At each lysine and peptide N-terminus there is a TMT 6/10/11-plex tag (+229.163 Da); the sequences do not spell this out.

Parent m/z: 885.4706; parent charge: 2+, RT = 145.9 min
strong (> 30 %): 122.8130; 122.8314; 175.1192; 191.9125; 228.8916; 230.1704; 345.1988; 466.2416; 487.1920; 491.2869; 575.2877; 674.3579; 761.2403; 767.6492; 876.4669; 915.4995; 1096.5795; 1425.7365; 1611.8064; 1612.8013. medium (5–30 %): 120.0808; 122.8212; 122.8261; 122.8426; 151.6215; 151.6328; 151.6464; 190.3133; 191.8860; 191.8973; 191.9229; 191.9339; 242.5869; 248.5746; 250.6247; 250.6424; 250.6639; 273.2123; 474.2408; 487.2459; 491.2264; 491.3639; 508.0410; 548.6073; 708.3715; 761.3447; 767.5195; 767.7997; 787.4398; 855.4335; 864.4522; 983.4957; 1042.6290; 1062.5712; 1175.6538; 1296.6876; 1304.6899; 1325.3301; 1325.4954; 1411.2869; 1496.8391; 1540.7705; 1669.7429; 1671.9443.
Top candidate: DETVLQFIEQYR (99%)
Formula: C77[13C]4H125N18[15N]O25; Explained intensity: 35%; Protein: Glutamate--tRNA ligase (gltX, A0AAP8IY40); Species: Lacticaseibacillus rhamnosus
Ion assignments:
- immonium F, 120.0808
- y(1), 175.1192
- whole tag, 230.1704
- b(1), 345.1988
- y(3), 466.2416
- b(2), 474.2408
- b(3), 575.2877
- b(4), 674.3579
- y(5), 708.3715
- b(5), 787.4398
- y(6), 855.4335
- prec-H2O^2, 876.4669
- b(6), 915.4995
- y(7), 983.4957
- b(7), 1062.5712
- y(8), 1096.5795
- b(8), 1175.6538
- y(10), 1296.6876
- b(9), 1304.6899
- y(11), 1425.7365

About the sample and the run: This one is from Lacticaseibacillus rhamnosus. Sample conditions: strain: BS-Pro-8 (KCTC 15876BP); material: bacterial vesicles (extracellular vesicles and cell-derived vesicles, pooled); method: TMT 6-plex, nano-LC C18, Orbitrap Exploris 480; tmt channels: extracellular vesicles and cell-derived vesicles. Protease for the digest: trypsin. Precursors were fragmented using HCD.